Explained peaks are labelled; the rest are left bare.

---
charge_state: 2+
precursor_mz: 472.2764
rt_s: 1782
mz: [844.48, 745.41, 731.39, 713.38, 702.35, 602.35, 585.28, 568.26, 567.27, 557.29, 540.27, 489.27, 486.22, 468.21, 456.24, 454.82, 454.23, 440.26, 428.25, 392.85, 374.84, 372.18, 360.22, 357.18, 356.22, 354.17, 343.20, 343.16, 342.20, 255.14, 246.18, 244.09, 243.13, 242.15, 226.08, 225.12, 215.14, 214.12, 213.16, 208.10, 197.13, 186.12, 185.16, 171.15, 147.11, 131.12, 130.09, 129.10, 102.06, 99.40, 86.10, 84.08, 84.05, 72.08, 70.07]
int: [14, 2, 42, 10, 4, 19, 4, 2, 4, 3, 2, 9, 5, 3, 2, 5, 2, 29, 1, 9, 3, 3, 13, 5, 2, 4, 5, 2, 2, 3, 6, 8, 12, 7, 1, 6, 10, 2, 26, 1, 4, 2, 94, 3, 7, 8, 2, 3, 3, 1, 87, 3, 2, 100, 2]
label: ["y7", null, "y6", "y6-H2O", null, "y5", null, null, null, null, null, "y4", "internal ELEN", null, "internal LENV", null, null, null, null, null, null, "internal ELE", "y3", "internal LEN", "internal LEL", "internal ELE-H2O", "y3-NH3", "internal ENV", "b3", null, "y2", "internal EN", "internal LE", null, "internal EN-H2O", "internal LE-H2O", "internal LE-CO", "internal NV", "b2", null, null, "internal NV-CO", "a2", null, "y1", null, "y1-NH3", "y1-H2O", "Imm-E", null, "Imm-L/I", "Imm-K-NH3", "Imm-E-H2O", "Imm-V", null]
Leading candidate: VLELENVK 99%
Modifications: none | Mass error: -0.4 ppm | Intensity explained: 84% | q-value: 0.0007 | Precursor neutral mass: 942.538 Da | Residues the ladder does not order: none

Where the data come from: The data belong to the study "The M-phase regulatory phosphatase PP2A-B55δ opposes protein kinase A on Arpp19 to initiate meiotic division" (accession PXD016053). Organism: Xenopus laevis. Digest: trypsin. Instrument for these spectra: Q Exactive Plus.